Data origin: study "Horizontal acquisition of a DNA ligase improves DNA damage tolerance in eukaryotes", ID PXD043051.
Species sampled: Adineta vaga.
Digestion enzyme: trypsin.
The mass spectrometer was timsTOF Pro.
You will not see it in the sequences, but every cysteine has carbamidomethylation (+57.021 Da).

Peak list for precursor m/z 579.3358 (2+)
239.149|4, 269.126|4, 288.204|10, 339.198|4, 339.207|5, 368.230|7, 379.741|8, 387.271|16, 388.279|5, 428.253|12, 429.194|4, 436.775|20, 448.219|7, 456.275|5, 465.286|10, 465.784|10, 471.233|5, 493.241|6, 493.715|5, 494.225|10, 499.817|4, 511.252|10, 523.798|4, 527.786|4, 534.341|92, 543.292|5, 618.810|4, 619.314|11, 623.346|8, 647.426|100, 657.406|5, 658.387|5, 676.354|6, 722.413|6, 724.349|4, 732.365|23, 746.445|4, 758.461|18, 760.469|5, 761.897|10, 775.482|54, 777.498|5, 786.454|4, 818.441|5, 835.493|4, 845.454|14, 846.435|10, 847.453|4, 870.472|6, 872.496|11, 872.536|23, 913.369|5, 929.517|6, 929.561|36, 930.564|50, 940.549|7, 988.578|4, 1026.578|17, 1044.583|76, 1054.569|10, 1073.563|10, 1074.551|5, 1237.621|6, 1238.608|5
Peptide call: IDGPQLFVLR
Confidence: 99%
Next best: none close
PTMs: none
Elemental formula: C54H88N14O14
Calculated mass: 1156.6604 Da
Intensity explained: 61%
Backbone bonds with an ion: 8 of 9
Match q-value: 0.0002
Assigned peaks: y5 = 647.43, y4 = 534.34, y9 = 1044.58, y6 = 775.48, y8 = 929.56, y7 = 872.54, y7^2 = 436.78, y6-17 = 758.46, y9-18 = 1026.58, y3 = 387.27, y7-17^2 = 428.25, b5-17 = 494.23, y8^2 iso1 = 465.78, y2 = 288.20, b5 = 511.25, y8^2 = 465.29, b5-18 = 493.24, b8 = 870.47